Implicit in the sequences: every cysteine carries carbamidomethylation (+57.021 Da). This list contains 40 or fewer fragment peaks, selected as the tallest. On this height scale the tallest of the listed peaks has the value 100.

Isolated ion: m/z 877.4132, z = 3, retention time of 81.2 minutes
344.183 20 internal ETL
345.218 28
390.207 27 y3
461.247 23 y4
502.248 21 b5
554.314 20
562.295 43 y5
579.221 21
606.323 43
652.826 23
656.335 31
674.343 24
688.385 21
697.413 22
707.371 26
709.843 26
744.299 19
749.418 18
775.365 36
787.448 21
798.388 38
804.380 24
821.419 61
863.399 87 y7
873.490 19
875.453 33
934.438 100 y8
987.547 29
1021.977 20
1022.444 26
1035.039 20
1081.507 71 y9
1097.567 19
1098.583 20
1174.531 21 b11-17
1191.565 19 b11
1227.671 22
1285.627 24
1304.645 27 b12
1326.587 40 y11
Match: ALSETLDM[Oxidation]NSLLNMFADWTASQR
ID confidence: fairly high
Chemical formula: C112H176N30O39S2
Theoretical neutral mass: 2629.2152 Da

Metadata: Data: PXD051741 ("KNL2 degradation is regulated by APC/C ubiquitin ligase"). The sample derives from Arabidopsis thaliana. The digestion used trypsin. Instrument used: maXis.